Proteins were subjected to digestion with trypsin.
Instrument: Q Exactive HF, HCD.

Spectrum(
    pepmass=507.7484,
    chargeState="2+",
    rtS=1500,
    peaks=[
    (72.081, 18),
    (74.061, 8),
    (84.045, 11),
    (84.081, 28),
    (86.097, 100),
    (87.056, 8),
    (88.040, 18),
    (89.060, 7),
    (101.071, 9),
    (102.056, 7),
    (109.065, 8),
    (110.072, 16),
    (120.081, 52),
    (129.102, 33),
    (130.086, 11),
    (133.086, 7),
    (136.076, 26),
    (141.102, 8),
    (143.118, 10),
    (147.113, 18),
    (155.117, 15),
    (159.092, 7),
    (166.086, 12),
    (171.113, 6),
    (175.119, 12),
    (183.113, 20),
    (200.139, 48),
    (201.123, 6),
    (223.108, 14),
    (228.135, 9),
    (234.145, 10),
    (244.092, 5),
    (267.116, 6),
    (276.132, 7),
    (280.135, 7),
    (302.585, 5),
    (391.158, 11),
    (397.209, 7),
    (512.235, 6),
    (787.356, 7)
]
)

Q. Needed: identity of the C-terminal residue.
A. The residue is lysine (K).

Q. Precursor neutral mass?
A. The expression (m/z − 1.00728) × 2 evaluates to 1013.482 Da.

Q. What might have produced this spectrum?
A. {"NIFQDYSK": "99%"}

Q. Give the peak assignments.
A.
imm. L/I 86.097
imm. F 120.081
a2 200.139
y1-H2O 129.102
imm. K-NH3 84.081
imm. Y 136.076
y1 147.113
imm. D 88.040
y1-NH3 130.086
int. FQD 391.158
imm. Q-NH3 84.045
y2 234.145
imm. Q 101.071
b2 228.135
a1 87.056
y3 397.209
y6 787.356
y4 512.235
int. QD 244.092